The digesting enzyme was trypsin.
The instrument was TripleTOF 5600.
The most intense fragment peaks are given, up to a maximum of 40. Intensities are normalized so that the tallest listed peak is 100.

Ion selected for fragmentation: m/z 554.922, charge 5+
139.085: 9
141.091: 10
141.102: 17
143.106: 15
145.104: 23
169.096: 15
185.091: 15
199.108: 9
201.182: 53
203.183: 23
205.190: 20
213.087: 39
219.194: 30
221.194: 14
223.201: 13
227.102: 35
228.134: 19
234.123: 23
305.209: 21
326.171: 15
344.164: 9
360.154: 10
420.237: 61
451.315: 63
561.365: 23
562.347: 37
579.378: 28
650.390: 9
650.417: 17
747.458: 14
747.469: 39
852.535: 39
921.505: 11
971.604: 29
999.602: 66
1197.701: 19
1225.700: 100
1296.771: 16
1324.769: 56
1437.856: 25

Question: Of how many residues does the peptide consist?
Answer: 16 residues long.

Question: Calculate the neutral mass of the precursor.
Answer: 2769.574 Da [(m/z − 1.00728) × 5].

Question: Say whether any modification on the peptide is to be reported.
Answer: Yes. Present: an iTRAQ 8-plex tag on the N-terminus, an iTRAQ 8-plex tag on K2 and an iTRAQ 8-plex tag on K16.

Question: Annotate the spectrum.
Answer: 141.10 internal PA-CO | 169.10 internal PA | 185.09 internal PD-CO | 199.11 internal PE-CO | 213.09 internal PD | 227.10 internal PE | 228.13 internal IN | 305.21 tag ion | 326.17 internal PEV | 360.15 internal FPD | 420.24 b1 | 451.32 y1 | 561.37 y2-H2O | 562.35 y2-NH3 | 579.38 y2 | 650.42 y3 | 747.47 y4 | 852.54 b2 | 971.60 a3 | 999.60 b3 | 1197.70 a5 | 1225.70 b5 | 1296.77 a6 | 1324.77 b6 | 1437.86 b7

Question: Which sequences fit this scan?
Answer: [iTRAQ8plex]-DK[iTRAQ8plex]FPEVIINFPDPAQK[iTRAQ8plex]
Confidence: confident

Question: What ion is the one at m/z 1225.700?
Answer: The identity of the m/z 1225.700 peak is b5: the first 5 residues (DKFPE), charge 1+.

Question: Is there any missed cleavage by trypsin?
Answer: Yes: after K2 (1 in all).

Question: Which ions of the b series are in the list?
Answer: b1, b2, b3, b5, b6 and b7.